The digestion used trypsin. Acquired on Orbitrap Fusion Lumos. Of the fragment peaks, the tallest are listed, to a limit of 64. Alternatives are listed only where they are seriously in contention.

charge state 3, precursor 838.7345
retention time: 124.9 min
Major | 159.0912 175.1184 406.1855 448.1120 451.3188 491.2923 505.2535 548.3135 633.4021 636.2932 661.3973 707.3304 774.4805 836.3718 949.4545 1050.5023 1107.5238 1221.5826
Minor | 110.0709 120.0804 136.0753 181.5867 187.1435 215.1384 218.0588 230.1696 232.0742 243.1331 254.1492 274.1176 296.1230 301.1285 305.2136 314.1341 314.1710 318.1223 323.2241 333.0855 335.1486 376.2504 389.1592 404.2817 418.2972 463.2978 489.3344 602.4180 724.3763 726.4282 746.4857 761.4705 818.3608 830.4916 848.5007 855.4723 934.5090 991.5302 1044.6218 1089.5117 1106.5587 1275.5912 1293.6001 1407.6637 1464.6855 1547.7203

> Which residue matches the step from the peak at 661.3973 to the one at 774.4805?
Gap of 113.0832 observed, consistent with residue mass 113.0841 for leucine or isoleucine (L/I).

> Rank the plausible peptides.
{"(+304.21)-WGLIC(+57.02)GDDWGTLEAMVAC(+57.02)R": "99%"}

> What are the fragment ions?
{"immonium W": 159.0912, "y1": 175.1184, "int. TL-CO": 187.1435, "int. TL": 215.1384, "int. C(+57.02)G": 218.0588, "int. AC(+57.02)": 232.0742, "int. LE": 243.1331, "whole tag": 305.2136, "int. LEA": 314.1710, "y2-NH3": 318.1223, "int. C(+57.02)GD": 333.0855, "y2": 335.1486, "y3-NH3": 389.1592, "y3": 406.1855, "int. C(+57.02)GDD": 448.1120, "a1": 463.2978, "b1": 491.2923, "y4": 505.2535, "b2": 548.3135, "a3": 633.4021, "y5": 636.2932, "b3": 661.3973, "y6": 707.3304, "a4": 746.4857, "b4": 774.4805, "y7-H2O": 818.3608, "y7": 836.3718, "b5": 934.5090, "y8": 949.4545, "b6": 991.5302, "y9": 1050.5023, "y10-H2O": 1089.5117, "b7": 1106.5587, "y10": 1107.5238, "b8": 1221.5826, "y11-H2O": 1275.5912, "y11": 1293.6001, "b9": 1407.6637, "b10": 1464.6855, "b11-H2O": 1547.7203}

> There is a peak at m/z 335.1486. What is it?
That's y2 at m/z 335.1486, in other words the last 2 residues (CR), charge 1+.